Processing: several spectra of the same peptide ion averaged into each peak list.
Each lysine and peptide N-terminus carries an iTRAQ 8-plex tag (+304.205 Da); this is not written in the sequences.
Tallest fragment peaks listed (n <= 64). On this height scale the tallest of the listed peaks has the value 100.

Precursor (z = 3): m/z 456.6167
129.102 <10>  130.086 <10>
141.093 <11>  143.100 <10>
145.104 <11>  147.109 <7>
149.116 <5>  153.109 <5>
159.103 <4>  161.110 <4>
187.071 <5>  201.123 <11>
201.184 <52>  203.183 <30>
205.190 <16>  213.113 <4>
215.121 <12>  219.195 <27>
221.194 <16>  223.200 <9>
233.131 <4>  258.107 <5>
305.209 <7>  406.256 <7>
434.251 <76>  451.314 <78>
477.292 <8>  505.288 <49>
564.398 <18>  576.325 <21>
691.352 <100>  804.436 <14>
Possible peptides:
#1 EAADLIK, 0.80
#2 EAADLLK, 0.15
Assigned peaks (first sequence):
129.102 <10>(?)  130.086 <10>(?)
141.093 <11>(?)  143.100 <10>(?)
145.104 <11>(?)  147.109 <7>(?)
149.116 <5>(?)  153.109 <5>(?)
159.103 <4>(?)  161.110 <4>(?)
187.071 <5>(AD internal)  201.123 <11>(?)
201.184 <52>(?)  203.183 <30>(?)
205.190 <16>(?)  213.113 <4>(?)
215.121 <12>(?)  219.195 <27>(?)
221.194 <16>(?)  223.200 <9>(?)
233.131 <4>(?)  258.107 <5>(AAD internal)
305.209 <7>(whole tag)  406.256 <7>(a1)
434.251 <76>(b1)  451.314 <78>(y1)
477.292 <8>(a2)  505.288 <49>(b2)
564.398 <18>(y2)  576.325 <21>(b3)
691.352 <100>(b4)  804.436 <14>(b5)

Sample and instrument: Sample: Arabidopsis thaliana. Tandem mass spectra were obtained by HCD.